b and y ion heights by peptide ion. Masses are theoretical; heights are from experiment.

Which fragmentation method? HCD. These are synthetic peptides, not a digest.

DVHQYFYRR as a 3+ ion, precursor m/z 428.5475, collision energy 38
[
175.12,86 "y1"
215.10,2 "b2"
247.65,2 "y3^2"
321.18,7 "y4^2"
331.22,3 "y2"
352.16,12 "b3"
402.71,37 "y5^2"
466.74,100 "y6^2"
480.22,5 "b4"
494.28,7 "y3"
535.27,50 "y7^2"
584.80,2 "y8^2"
641.35,11 "y4"
643.28,2 "b5"
804.42,14 "y5"
932.47,5 "y6"
]

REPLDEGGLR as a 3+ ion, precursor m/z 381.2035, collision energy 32
[
144.61,1 "y2^2"
173.12,2 "y3^2"
175.12,69 "y1"
201.63,3 "y4^2"
286.15,91 "b2"
288.20,15 "y2"
345.22,29 "y3"
383.20,68 "b3"
402.25,100 "y4"
496.29,41 "b4"
531.29,46 "y5"
611.31,64 "b5"
646.32,31 "y6"
]

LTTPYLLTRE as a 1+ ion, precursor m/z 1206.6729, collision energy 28
[
304.16,13 "y2"
405.21,23 "y3"
518.29,15 "y4"
576.30,19 "b5"
631.38,14 "y5"
689.39,30 "b6"
802.47,18 "b7"
891.49,48 "y7"
1059.62,100 "b9"
]

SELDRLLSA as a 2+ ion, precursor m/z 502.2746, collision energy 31
[
177.09,55 "y2"
217.08,31 "b2"
601.29,29 "b5"
674.38,28 "y6"
714.38,28 "b6"
787.47,100 "y7"
827.46,48 "b7"
]

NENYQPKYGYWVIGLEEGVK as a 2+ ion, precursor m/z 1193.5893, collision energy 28
[
244.09,56 "b2"
303.20,52 "y3"
358.14,25 "b3"
432.25,55 "y4"
521.20,87 "b4"
561.29,28 "y5"
649.26,84 "b5"
731.39,59 "y7"
844.48,26 "y8"
869.46,52 "y15^2"
943.55,22 "y9"
1072.05,52 "y18^2"
1129.63,60 "y10"
1349.71,51 "y12"
1737.92,100 "y15"
]

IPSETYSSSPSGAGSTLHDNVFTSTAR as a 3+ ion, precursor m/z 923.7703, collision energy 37
[
175.12,53 "y1"
211.14,15 "b2"
246.16,9 "y2"
298.18,9 "b3"
427.22,7 "b4"
535.28,27 "y5"
574.28,43 "y10^2"
682.35,61 "y6"
724.86,8 "y13^2"
753.37,12 "y14^2"
781.42,24 "y7"
817.40,14 "y16^2"
860.92,11 "y17^2"
895.46,93 "y8"
909.44,75 "y18^2"
952.96,14 "y19^2"
996.47,12 "y20^2"
1010.49,100 "y9"
1039.99,13 "y21^2"
1147.55,87 "y10"
1260.63,35 "y11"
1361.68,15 "y12"
1505.73,9 "y14"
]

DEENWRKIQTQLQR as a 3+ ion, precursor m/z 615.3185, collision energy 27
[
175.12,36 "y1"
245.08,80 "b2"
303.18,11 "y2"
323.19,3 "y5^2"
374.12,19 "b3"
387.22,7 "y6^2"
416.26,21 "y3"
443.76,9 "y7^2"
479.72,8 "b7^2"
488.16,10 "b4"
507.81,10 "y8^2"
536.26,55 "b8^2"
544.32,23 "y4"
585.86,35 "y9^2"
600.29,29 "b9^2"
645.37,79 "y5"
650.82,7 "b10^2"
678.90,45 "y10^2"
714.85,7 "b11^2"
735.92,68 "y11^2"
771.39,7 "b12^2"
773.43,50 "y6"
800.44,100 "y12^2"
830.34,6 "b6"
835.42,8 "b13^2"
886.51,8 "y7"
958.44,14 "b7"
1071.52,5 "b8"
]